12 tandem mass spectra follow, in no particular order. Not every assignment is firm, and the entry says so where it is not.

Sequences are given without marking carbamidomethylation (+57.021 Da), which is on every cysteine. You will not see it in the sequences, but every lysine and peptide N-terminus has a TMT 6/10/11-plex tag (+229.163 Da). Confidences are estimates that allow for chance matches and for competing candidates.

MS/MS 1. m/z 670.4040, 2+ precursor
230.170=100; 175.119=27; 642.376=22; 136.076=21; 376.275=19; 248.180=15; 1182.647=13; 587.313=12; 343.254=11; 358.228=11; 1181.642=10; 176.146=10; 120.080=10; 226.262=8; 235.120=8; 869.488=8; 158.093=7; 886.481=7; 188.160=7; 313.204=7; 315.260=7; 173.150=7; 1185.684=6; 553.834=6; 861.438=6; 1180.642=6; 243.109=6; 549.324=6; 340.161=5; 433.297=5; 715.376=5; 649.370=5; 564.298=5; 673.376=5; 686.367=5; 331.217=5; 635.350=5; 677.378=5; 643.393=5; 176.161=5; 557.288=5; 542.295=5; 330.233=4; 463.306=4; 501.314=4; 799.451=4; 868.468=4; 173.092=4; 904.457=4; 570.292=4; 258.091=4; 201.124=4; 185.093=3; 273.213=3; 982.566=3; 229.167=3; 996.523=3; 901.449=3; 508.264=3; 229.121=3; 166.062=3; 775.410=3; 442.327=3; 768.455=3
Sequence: QITASSFK 75%
Observed mass: 1338.793 Da
Peak annotations: 230.170 tag ion | 376.275 y(1) | 358.228 b(1) | 120.080 Imm-F | 869.488 y(6) | 643.393 b(4) | 330.233 a(1) | 799.451 b(6)-H2O | 982.566 y(7) | 768.455 y(5)

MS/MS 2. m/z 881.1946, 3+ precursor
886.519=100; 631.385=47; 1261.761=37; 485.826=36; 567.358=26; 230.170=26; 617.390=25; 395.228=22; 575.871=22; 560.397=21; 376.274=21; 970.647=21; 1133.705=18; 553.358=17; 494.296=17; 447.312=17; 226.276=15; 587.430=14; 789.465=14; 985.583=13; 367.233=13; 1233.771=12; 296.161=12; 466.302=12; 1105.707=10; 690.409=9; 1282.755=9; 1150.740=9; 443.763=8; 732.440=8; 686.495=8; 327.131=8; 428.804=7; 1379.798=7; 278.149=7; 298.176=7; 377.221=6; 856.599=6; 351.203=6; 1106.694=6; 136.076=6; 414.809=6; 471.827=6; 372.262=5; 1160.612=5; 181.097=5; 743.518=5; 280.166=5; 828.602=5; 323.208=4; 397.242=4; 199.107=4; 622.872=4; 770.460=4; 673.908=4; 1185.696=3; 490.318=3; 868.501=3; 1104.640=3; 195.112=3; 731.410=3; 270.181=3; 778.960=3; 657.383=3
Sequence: no peptide assigned
Observed mass: 2640.562 Da

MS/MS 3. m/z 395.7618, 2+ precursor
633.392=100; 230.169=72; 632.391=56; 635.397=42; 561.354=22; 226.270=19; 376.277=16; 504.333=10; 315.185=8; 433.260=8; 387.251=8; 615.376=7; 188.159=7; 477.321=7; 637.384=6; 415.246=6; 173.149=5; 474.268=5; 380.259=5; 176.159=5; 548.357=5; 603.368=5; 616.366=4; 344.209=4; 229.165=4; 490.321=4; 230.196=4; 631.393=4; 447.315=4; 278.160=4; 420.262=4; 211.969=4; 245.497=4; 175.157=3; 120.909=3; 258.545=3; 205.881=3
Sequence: no peptide assigned
Observed mass: 789.509 Da

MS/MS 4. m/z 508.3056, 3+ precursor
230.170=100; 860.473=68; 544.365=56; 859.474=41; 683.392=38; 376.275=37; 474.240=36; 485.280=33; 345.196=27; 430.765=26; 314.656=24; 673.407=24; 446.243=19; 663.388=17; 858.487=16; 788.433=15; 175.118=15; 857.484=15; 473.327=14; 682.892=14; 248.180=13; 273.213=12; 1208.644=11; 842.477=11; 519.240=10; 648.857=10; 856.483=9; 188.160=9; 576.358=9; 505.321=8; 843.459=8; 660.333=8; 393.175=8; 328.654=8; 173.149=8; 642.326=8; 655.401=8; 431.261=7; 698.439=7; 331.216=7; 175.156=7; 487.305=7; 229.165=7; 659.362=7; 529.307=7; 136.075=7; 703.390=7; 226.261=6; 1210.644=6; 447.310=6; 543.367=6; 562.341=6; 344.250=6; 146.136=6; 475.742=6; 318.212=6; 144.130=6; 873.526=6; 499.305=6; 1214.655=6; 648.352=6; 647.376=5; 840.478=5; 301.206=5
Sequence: KSADTGEK 75%
Observed mass: 1521.895 Da
Peak annotations: 230.170 tag ion | 376.275 y(1) | 430.765 b(4) 2+ | 663.388 y(4) | 505.321 y(2) | 487.305 y(2)-H2O | 562.341 y(3)

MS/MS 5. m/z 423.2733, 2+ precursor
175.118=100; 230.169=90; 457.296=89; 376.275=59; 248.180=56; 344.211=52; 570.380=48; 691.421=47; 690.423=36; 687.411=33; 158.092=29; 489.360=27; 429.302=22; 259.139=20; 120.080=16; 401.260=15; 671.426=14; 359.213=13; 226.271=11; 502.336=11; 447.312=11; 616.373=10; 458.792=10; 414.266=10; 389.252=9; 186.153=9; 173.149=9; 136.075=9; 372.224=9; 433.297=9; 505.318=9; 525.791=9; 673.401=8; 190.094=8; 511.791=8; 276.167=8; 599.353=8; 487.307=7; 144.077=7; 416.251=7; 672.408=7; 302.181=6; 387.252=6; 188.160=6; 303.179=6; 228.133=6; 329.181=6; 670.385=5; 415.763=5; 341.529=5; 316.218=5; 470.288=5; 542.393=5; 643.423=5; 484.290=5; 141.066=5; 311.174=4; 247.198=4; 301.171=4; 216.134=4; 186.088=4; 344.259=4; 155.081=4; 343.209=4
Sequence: no peptide assigned
Observed mass: 844.532 Da

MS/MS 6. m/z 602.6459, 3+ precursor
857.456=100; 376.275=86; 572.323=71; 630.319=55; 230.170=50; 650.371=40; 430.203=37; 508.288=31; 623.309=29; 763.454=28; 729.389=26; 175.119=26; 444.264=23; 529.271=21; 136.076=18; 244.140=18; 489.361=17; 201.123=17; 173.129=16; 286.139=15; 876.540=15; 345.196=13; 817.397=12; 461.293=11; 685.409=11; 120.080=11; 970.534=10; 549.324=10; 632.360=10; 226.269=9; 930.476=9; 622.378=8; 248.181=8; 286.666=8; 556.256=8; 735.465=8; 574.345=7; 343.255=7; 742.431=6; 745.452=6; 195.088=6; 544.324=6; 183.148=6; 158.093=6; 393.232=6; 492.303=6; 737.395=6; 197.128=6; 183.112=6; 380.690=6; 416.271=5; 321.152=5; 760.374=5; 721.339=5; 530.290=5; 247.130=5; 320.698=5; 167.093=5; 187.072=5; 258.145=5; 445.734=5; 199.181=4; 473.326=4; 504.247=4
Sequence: not identified
Observed mass: 1804.916 Da

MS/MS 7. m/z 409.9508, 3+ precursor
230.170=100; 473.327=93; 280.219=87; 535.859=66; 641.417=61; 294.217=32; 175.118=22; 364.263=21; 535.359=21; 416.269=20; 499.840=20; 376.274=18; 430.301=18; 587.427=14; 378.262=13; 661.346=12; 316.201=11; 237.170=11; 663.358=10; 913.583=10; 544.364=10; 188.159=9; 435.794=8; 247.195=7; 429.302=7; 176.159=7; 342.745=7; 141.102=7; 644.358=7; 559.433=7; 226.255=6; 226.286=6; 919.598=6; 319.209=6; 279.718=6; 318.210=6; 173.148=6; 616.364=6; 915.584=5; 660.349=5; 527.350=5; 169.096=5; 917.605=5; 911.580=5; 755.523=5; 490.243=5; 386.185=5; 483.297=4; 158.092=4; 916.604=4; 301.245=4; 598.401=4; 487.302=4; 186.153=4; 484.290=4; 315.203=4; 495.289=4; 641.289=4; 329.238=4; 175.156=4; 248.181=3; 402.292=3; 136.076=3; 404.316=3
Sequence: no peptide assigned
Observed mass: 1226.831 Da

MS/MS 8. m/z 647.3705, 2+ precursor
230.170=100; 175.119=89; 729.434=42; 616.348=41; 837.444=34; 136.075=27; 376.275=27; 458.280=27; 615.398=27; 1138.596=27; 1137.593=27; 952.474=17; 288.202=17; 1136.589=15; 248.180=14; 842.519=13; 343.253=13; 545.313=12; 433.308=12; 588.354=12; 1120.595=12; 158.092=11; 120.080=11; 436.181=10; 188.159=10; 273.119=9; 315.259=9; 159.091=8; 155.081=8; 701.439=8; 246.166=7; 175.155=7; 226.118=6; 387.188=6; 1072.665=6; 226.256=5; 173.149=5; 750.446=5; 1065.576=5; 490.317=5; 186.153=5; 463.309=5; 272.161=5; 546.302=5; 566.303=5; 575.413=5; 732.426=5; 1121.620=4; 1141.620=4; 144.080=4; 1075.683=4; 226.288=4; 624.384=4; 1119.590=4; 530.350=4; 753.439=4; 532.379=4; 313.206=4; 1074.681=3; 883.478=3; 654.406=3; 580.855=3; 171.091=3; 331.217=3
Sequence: LNSAIIYDR 55%
Observed mass: 1292.726 Da
Peak annotations: 230.170 tag ion | 175.119 y(1) | 837.444 y(7) | 136.075 Imm-Y | 343.253 b(1) | 158.092 y(1)-NH3 | 436.181 y(3)-NH3 | 273.119 y(2)-NH3 | 315.259 a(1) | 272.161 internal-SAI | 566.303 y(4)

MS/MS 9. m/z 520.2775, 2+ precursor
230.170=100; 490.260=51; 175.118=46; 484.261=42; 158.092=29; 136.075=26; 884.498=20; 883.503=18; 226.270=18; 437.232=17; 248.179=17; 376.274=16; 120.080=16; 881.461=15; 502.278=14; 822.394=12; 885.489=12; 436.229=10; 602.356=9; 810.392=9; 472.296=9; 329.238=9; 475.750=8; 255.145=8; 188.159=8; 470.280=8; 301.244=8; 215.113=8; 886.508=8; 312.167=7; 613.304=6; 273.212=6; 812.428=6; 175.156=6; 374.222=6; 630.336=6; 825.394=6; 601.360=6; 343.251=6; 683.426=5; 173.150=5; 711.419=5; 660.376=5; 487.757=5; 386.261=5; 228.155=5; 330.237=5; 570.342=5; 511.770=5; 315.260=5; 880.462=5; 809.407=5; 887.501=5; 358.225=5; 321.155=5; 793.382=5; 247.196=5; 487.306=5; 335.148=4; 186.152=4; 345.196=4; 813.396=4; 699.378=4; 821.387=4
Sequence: no reliable match
Observed mass: 1038.540 Da

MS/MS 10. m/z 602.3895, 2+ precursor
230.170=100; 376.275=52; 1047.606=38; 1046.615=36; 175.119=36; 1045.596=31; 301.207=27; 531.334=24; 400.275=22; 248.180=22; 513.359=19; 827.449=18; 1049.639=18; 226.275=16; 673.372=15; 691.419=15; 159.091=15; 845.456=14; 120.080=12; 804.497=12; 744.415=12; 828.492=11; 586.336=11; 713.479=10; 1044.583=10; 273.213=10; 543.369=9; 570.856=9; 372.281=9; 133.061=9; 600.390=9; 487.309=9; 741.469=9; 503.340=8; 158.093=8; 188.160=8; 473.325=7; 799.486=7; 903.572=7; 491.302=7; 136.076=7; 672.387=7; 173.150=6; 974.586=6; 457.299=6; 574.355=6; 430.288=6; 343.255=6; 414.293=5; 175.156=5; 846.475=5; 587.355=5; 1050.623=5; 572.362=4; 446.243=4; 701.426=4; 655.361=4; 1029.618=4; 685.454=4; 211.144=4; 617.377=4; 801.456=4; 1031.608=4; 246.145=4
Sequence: AVLSLDK 85%
Matched intensity: 36%; Protein's organism: Homo sapiens; Observed mass: 1202.764 Da
Peak annotations: 230.170 tag ion | 376.275 y(1) | 301.207 b(1) | 400.275 b(2) | 513.359 b(3) | 691.419 y(4) | 804.497 y(5) | 713.479 b(5) | 273.213 a(1) | 372.281 a(2) | 600.390 b(4) | 903.572 y(6) | 491.302 y(2) | 587.355 y(3)-NH3

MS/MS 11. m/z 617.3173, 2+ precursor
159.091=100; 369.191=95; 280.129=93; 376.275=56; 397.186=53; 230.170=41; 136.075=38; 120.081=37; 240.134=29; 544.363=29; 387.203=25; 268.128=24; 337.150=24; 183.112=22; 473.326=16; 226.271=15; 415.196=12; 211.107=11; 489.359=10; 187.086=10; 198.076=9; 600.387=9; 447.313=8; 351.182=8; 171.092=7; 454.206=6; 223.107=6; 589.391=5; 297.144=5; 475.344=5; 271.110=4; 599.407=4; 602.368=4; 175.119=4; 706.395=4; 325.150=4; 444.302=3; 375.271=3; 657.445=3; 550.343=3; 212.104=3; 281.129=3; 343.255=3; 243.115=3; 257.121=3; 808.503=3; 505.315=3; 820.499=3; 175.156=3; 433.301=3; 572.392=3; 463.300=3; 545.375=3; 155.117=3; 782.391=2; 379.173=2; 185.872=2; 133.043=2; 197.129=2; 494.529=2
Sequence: no reliable match
Observed mass: 1232.620 Da

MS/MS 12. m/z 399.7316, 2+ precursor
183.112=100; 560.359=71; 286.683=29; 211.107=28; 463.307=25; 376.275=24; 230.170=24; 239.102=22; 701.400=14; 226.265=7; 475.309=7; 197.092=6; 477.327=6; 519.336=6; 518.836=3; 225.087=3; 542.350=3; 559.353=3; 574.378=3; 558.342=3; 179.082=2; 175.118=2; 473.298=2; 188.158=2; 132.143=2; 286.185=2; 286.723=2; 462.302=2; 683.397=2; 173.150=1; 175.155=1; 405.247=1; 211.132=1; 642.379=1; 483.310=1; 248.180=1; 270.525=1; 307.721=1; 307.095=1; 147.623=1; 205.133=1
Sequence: no confident match
Observed mass: 797.449 Da

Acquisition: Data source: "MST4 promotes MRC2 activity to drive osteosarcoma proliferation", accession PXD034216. Sample: Homo sapiens. Proteins were subjected to digestion with trypsin. Mass spectrometer Orbitrap Fusion, fragmentation HCD.